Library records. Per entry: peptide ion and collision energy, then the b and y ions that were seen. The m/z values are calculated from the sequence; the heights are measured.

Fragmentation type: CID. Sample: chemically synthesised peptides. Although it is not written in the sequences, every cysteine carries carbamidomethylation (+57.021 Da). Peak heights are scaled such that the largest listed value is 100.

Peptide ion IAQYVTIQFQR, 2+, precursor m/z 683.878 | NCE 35
303.178 [11] [y2]
313.187 [15] [b3]
346.198 [3] [y5++]
396.722 [3] [y6++]
446.256 [5] [y7++]
450.246 [48] [y3]
476.250 [19] [b4]
575.319 [53] [b5]
578.305 [68] [y4]
591.817 [33] [y9++]
627.336 [23] [y10++]
676.366 [12] [b6]
691.389 [31] [y5]
789.451 [36] [b7]
792.436 [100] [y6]
891.505 [33] [y7]
917.509 [44] [b8]
1054.568 [31] [y8]
1064.578 [12] [b9]
1182.627 [4] [y9]
1192.636 [15] [b10]
1253.664 [3] [y10]

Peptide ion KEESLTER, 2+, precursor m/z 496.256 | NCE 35
175.119 [12] [y1]
258.145 [8] [b2]
304.162 [5] [y2]
387.187 [8] [b3]
405.209 [15] [y3]
409.201 [2] [b7++]
432.209 [5] [y7++]
474.219 [18] [b4]
518.293 [8] [y4]
587.304 [8] [b5]
605.325 [35] [y5]
734.368 [67] [y6]
817.394 [12] [b7]
863.411 [100] [y7]

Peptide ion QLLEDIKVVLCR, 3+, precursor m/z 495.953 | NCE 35
224.620 [5] [y3++]
274.155 [5] [y4++]
323.689 [5] [y5++]
335.150 [9] [y2]
387.736 [14] [y6++]
444.278 [100] [y7++]
448.234 [55] [y3]
501.792 [9] [y8++]
547.302 [18] [y4]
566.313 [36] [y9++]
599.304 [14] [b5]
622.855 [41] [y10++]
646.370 [14] [y5]

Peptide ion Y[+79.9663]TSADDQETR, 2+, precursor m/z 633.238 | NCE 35
276.167 [17] [y2]
345.085 [36] [b2]
405.209 [17] [y3]
432.117 [22] [b3]
461.199 [2] [y8++]
503.154 [7] [b4]
511.723 [12] [y9++]
533.268 [26] [y4]
618.181 [16] [b5]
648.295 [28] [y5]
733.208 [9] [b6]
763.322 [100] [y6]
834.359 [50] [y7]
861.266 [45] [b7]
921.391 [70] [y8]
990.309 [12] [b8]
1022.439 [3] [y9]
1091.356 [7] [b9]

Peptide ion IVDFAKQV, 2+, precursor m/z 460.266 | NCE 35
213.160 [34] [b2]
246.145 [3] [y2]
328.187 [11] [b3]
374.240 [8] [y3]
401.727 [13] [b7++]
445.277 [10] [y4]
475.255 [4] [b4]
546.292 [7] [b5]
592.345 [12] [y5]
674.387 [10] [b6]
707.372 [100] [y6]
802.446 [21] [b7]
806.441 [4] [y7]

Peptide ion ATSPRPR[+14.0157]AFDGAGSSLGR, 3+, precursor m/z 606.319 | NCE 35
345.224 [1] [y3]
390.727 [2] [b7++]
426.246 [1] [b8++]
432.257 [2] [y4]
499.780 [8] [b9++]
513.278 [3] [b5]
519.289 [2] [y5]
557.294 [100] [b10++]
576.310 [11] [y6]
585.804 [9] [b11++]
647.347 [3] [y7]
652.839 [10] [y13++]
693.350 [1] [b14++]
704.369 [53] [y8]
736.866 [6] [b15++]
779.416 [6] [y15++]
793.408 [8] [b16++]
819.396 [3] [y9]
821.918 [13] [b17++]
822.932 [1] [y16++]
966.464 [2] [y10]
1037.501 [2] [y11]

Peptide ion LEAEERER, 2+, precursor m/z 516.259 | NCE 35
175.119 [11] [y1]
243.134 [11] [b2]
295.156 [28] [y4++]
304.162 [7] [y2]
314.171 [3] [b3]
359.678 [1] [y5++]
395.196 [100] [y6++]
429.204 [2] [b7++]
443.214 [10] [b4]
460.263 [24] [y3]
572.256 [10] [b5]
589.305 [8] [y4]
718.348 [2] [y5]
728.357 [4] [b6]
789.385 [6] [y6]
857.400 [21] [b7]

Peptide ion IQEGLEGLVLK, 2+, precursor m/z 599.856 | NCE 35
242.150 [29] [b2]
260.197 [4] [y2]
359.265 [6] [y3]
371.193 [12] [b3]
428.214 [2] [b4]
472.349 [2] [y4]
529.371 [15] [y5]
541.298 [6] [b5]
543.314 [19] [y10++]
658.413 [19] [y6]
670.341 [5] [b6]
727.362 [3] [b7]
771.497 [5] [y7]
828.519 [32] [y8]
840.446 [4] [b8]
939.515 [9] [b9]
957.562 [100] [y9]
1052.599 [5] [b10]
1085.620 [1] [y10]

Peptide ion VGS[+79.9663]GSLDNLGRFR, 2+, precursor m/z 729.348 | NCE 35
322.187 [2] [y2]
324.096 [1] [b3]
381.722 [11] [y6++]
439.236 [2] [y7++]
495.778 [4] [y8++]
535.310 [6] [y4]
539.294 [3] [y9++]
567.804 [100] [y10++]
581.233 [2] [b6]
642.293 [2] [b12++]
648.394 [4] [y5]
651.304 [28] [y11++]
679.814 [20] [y12++]
696.260 [15] [b7]
762.437 [37] [y6]
877.464 [3] [y7]
923.387 [2] [b9]
1136.510 [2] [b11]
1283.578 [3] [b12]

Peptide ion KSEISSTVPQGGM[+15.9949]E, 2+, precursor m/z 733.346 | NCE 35
409.139 [2] [y4]
458.261 [3] [b4]
545.293 [2] [b5]
632.325 [2] [b6]
634.250 [100] [y6]
659.819 [5] [b13++]
832.441 [91] [b8]
834.366 [3] [y8]
921.398 [3] [y9]
1008.430 [5] [y10]
1057.552 [6] [b10]
1114.574 [1] [b11]
1171.595 [1] [b12]

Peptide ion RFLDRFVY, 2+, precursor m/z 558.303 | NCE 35
304.177 [3] [b2]
344.698 [2] [b5++]
417.261 [8] [b3]
418.232 [3] [b6++]
428.218 [15] [y3]
467.767 [2] [b7++]
532.288 [97] [b4]
584.319 [100] [y4]
699.346 [9] [y5]
812.430 [8] [y6]
959.499 [13] [y7]

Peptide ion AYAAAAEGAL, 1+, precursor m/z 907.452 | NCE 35
377.182 [1] [b4]
448.219 [2] [b5]
460.240 [3] [y5]
519.256 [7] [b6]
531.277 [3] [y6]
602.314 [2] [y7]
648.299 [15] [b7]
705.320 [20] [b8]
776.357 [100] [b9]
836.415 [2] [y9]